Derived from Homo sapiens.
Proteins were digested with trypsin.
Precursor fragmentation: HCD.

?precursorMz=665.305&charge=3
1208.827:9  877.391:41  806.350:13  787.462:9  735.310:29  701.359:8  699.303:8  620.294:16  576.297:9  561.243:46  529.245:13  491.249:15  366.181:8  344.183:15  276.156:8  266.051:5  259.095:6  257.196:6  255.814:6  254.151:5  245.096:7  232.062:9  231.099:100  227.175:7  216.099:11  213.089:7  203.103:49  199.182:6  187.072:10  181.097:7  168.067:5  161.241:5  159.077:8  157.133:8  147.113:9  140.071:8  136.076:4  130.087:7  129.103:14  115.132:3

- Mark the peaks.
  129.103 (y1-H2O+), 130.087 (y1-NH3+), 147.113 (y1+), 159.077 (SA internal), 187.072 (GE internal), 199.182 (LL-CO internal), 203.103 (a2+), 213.089 (b2-H2O+), 216.099 (GSA internal), 227.175 (LL internal), 231.099 (b2+), 245.096 (PM[Oxidation] internal), 259.095 (EE internal), 276.156 (y2+), 344.183 (b3+), 491.249 (y5+), 529.245 (y11-CH4SO++), 561.243 (y11++), 620.294 (y6+), 735.310 (y7+), 806.350 (y8+), 877.391 (y9+)

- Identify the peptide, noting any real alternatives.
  {"TELLGEETPM[Oxidation]AADEGSAEK": 0.99}